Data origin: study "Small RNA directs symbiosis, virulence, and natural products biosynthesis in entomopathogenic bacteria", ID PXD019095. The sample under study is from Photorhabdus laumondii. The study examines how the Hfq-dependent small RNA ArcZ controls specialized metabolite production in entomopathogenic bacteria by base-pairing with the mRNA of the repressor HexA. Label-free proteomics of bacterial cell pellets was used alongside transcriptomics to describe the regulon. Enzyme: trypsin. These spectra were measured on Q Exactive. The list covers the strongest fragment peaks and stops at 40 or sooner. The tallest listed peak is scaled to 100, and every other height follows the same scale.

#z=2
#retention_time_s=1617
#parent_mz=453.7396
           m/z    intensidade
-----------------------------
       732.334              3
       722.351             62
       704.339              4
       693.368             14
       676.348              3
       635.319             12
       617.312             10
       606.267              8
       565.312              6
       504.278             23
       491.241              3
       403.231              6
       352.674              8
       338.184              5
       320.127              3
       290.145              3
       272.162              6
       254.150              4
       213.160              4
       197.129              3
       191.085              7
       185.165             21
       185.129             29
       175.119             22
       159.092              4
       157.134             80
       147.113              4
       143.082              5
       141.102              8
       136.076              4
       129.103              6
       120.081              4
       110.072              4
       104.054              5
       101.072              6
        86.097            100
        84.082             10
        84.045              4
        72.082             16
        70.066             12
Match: ALSMTIDR
Reliability: 99%
Not ruled out: none in contention
PTMs: none | Elemental formula: C37H67N11O13S | Calculated mass: 905.4641 Da | Share of listed intensity explained: 68% | Bond coverage: 6 of 7 | Species: Photorhabdus laumondii | Residues the ladder does not order: A1-L2
Annotated peaks: 86.097 (Imm-L/I); 157.134 (a2); 722.351 (y6); 185.129 (b2); 504.278 (y4); 175.119 (y1); 635.319 (y5); 352.674 (y6-18^2); 403.231 (y3); 272.162 (b3); 104.054 (Imm-M); 254.150 (b3-18); 704.339 (y6-18); 290.145 (y2); 320.127 (int. SMT)